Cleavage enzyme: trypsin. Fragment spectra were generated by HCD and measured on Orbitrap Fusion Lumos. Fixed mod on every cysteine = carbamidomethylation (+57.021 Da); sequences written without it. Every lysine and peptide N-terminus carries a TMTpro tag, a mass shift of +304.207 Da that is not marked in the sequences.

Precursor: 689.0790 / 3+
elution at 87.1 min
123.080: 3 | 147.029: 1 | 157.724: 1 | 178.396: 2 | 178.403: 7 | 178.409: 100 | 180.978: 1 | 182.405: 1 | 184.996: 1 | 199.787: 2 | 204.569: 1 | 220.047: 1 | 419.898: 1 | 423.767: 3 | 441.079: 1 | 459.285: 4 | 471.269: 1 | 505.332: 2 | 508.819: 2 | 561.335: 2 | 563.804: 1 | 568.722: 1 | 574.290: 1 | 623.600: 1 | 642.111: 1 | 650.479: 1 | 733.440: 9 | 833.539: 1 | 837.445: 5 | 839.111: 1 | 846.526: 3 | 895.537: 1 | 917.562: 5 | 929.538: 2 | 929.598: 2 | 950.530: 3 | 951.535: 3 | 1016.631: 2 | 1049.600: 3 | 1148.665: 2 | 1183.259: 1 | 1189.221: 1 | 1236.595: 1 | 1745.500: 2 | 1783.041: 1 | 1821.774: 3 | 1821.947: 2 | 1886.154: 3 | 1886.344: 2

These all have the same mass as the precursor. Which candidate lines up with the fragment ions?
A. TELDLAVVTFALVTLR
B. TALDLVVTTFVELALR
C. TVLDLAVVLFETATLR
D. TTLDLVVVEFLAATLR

TVLDLAVVLFETATLR (C).

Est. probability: 99%
Ions assigned: 561.335 [y5] | 837.445 [y7] | 950.530 [y8] | 1049.600 [y9] | 1148.665 [y10] | 505.332 [b2] | 733.440 [b4] | 846.526 [b5] | 917.562 [b6] | 1016.631 [b7] | 951.535 [y8 13C]